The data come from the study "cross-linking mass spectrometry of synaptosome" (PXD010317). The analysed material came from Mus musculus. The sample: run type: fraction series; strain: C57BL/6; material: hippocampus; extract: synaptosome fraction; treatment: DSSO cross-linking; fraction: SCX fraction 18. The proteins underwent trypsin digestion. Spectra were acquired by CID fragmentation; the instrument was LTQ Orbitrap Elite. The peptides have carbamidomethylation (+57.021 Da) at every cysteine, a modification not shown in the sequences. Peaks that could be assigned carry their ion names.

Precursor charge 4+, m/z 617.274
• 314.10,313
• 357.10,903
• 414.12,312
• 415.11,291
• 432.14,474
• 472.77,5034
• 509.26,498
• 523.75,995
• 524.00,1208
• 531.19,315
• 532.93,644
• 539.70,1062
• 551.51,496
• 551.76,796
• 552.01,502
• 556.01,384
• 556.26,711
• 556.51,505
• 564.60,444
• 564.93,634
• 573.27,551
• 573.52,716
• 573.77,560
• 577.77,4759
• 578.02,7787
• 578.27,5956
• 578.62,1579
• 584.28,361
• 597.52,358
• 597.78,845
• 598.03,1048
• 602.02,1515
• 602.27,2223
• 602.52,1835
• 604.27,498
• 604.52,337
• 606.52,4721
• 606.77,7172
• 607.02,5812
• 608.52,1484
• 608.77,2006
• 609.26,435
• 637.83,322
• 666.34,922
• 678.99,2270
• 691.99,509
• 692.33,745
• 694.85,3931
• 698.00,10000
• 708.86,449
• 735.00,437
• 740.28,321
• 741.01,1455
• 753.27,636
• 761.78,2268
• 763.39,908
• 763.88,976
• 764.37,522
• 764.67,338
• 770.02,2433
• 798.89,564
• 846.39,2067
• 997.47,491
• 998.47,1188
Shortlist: no peptide assigned
Neutral mass: 2465.067 Da